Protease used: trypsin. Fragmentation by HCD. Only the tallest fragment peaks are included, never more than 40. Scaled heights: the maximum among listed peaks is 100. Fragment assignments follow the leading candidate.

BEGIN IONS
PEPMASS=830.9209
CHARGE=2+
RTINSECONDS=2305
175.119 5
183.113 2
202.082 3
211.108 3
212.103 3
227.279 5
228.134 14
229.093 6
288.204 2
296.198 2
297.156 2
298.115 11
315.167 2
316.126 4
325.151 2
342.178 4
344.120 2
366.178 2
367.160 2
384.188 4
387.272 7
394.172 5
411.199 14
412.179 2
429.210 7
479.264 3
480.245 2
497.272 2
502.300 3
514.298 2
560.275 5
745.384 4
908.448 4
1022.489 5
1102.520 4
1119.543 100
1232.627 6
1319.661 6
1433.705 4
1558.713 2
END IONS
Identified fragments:
- 1119.54: y9
- 228.13: b2
- 411.20: b4-18
- 298.12: internal-NNS-18
- 429.21: b4
- 387.27: y3
- 229.09: internal-NN
- 1232.63: y10
- 1319.66: y11
- 175.12: y1
- 560.28: y9(2+)
- 1022.49: y8
- 1433.71: y12
- 908.45: y7
- 316.13: internal-NNS
- 342.18: b3
- 1102.52: y9-17
- 745.38: y6
- 502.30: y4
- 202.08: internal-NS
- 212.10: internal-PN
- 211.11: b2-17
- 412.18: b4-17
- 325.15: b3-17
- 288.20: y2
- 315.17: internal-NSL
- 297.16: internal-NSL-18
Top hit: INNSLPNYNEDVLR
Match confidence: confident
Mods: none | Explained intensity: 87% | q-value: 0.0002 | Precursor neutral mass: 1659.827 Da | Termini: one end was not made by the enzyme